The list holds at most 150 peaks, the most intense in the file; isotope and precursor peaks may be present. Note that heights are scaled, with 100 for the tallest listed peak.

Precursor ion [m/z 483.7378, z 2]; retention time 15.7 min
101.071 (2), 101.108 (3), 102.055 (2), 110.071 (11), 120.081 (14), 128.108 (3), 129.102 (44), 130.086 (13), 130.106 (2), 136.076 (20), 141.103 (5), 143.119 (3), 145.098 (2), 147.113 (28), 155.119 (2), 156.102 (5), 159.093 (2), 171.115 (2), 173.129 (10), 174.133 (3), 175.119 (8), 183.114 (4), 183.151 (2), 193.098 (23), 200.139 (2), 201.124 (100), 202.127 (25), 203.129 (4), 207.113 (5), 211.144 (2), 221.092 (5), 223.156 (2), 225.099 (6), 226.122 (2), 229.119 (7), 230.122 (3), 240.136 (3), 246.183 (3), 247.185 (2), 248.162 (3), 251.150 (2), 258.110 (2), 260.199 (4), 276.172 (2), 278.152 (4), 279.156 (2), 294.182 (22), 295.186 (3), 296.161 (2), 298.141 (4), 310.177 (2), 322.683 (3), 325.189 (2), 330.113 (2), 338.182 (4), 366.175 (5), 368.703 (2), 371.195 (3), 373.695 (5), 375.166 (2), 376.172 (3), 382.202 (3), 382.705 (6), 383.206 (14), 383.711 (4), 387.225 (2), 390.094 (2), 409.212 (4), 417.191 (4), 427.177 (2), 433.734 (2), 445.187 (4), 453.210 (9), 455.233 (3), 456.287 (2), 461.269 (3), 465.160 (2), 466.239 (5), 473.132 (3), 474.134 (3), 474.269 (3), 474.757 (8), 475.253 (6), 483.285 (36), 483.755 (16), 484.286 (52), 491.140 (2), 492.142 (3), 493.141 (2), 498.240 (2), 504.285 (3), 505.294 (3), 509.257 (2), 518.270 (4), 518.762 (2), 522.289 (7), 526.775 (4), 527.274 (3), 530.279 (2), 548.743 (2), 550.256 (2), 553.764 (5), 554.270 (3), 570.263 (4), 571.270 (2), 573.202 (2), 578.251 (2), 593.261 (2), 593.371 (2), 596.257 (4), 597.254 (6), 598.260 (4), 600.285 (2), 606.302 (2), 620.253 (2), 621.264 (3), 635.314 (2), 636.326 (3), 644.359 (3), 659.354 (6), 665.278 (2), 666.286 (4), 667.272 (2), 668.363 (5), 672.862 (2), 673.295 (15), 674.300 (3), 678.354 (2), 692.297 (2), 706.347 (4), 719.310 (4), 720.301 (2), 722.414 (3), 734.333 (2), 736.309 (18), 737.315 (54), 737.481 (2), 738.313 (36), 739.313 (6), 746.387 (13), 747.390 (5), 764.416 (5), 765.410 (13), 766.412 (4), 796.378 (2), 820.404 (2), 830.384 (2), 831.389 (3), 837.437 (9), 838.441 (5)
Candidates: {"GYSHIDFK": 0.99}
Elemental formula: C45H63N11O13
Precursor error: +0.4 ppm
Backbone bonds with an ion: 7 of 7
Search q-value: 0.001
Species: Methanococcus maripaludis
Specificity: one end was not made by the enzyme
Identified fragments: 101.108 -> immonium K, 110.071 -> immonium H, 120.081 -> immonium F, 129.102 -> y1-H2O, 130.086 -> y1-NH3, 130.106 -> y1-H2O isotope, 136.076 -> immonium Y, 147.113 -> y1, 193.098 -> a2, 221.092 -> b2, 276.172 -> y2-H2O, 294.182 -> y2, 295.186 -> y2 isotope, 338.182 -> internal SHI, 366.175 -> internal HID, 373.695 -> y6^2, 409.212 -> y3, 417.191 -> a4, 427.177 -> b4-H2O, 445.187 -> b4, 453.210 -> internal SHID, 455.233 -> y7^2, 504.285 -> y4-H2O, 522.289 -> y4, 659.354 -> y5, 673.295 -> b6, 674.300 -> b6 isotope, 746.387 -> y6, 747.390 -> y6 isotope

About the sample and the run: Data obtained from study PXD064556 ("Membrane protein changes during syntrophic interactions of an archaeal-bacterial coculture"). Species listed for the study: Nitratidesulfovibrio vulgaris str. Hildenborough and Methanococcus maripaludis S2. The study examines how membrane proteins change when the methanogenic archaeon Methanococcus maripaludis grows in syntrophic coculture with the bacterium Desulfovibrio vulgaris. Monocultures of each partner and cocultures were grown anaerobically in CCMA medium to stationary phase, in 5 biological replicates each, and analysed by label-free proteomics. Digested with trypsin. Mass spectrometer Orbitrap Exploris 480, fragmentation HCD.